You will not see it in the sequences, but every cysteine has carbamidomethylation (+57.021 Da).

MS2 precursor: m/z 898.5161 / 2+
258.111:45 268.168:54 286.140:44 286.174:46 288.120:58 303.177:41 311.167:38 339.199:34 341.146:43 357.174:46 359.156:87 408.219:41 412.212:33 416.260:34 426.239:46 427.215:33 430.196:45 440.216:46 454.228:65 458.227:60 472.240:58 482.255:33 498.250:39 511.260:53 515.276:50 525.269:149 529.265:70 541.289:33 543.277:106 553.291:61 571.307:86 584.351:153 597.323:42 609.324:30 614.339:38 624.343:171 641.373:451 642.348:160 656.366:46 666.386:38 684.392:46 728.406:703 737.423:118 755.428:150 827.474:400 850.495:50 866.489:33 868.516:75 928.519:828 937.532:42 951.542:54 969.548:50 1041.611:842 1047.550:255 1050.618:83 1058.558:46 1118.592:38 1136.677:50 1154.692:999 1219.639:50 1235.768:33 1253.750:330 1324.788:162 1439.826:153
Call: ALTADAVLLTVSGPALQR, very strong
Modifications: none; Theoretical neutral mass: 1795.0203 Da; Backbone bonds with an ion: 13 of 17; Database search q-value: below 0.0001; Protein: Amine oxidase (IL4I1, A0A8D0TQD1); Position in protein: 321-338; Protein's organism: Sus scrofa
Assignments:
y2 303.18
y3 416.26
y5 584.35
y6 641.37
y7 728.41
y8 827.47
y9 928.52
y10 1041.61
y11 1154.69
y12 1253.75
y13 1324.79
y14 1439.83
b3 286.17
b5 472.24
b6 543.28
b7 642.35
b8 755.43
b9 868.52
b10 969.55
y11-H2O 1136.68
b3-H2O 268.17
b4-H2O 339.20
b5-H2O 454.23
b6-H2O 525.27
b7-H2O 624.34
b8-H2O 737.42
b9-H2O 850.50
b10-H2O 951.54
b11-H2O 1050.62
int(ADA) 258.11
int(DAV) 286.14
int(TAD) 288.12
int(ADAV) 357.17
int(TADA) 359.16

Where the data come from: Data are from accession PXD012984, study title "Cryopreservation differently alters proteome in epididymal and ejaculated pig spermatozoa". The sample under study is from Sus scrofa domesticus. Conditions of this sample: material: spermatozoa. Cleaved with trypsin. Tandem mass spectra were obtained on TripleTOF 5600.